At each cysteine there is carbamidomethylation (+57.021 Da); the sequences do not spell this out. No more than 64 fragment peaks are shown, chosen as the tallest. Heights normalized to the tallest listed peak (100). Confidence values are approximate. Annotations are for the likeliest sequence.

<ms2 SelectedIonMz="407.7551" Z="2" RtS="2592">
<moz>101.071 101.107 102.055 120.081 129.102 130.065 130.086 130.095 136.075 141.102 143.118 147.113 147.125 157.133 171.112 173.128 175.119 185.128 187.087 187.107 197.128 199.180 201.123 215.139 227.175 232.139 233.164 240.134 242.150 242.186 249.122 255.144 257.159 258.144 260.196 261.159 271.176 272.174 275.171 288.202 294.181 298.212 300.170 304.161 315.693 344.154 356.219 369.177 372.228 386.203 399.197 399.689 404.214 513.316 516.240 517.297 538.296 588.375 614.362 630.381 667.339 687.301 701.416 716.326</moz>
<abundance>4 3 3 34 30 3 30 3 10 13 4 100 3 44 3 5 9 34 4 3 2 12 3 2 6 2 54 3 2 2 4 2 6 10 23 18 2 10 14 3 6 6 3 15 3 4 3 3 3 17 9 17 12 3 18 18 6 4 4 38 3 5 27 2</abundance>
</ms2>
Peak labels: 101.071 [imm. Q], 101.107 [imm. K], 102.055 [imm. E], 129.102 [y1-H2O], 130.086 [y1-NH3], 147.113 [y1], 157.133 [a2], 185.128 [b2], 199.180 [internal-LI-CO], 227.175 [internal-LI], 257.159 [y2-H2O], 258.144 [y2-NH3], 275.171 [y2], 298.212 [b3], 315.693 [y5^2], 356.219 [internal-LIE], 386.203 [y3-H2O], 404.214 [y3], 517.297 [y4], 630.381 [y5], 701.416 [y6]
Best candidate: LALIEQK, very high, 99%
Modifications: none
Formula: C37H67N9O11
Calculated monoisotopic mass: 813.4960 Da
Mass error: -0.4 ppm
Share of listed intensity explained: 56%
Backbone bonds with an ion: 6 of 6
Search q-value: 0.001
Precursor neutral mass: 813.496 Da

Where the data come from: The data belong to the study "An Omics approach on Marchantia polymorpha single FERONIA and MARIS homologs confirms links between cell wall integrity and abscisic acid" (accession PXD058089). The sample was obtained from Marchantia polymorpha. The peptides result from digestion with trypsin. MS/MS on Q Exactive Plus, fragmentation by HCD.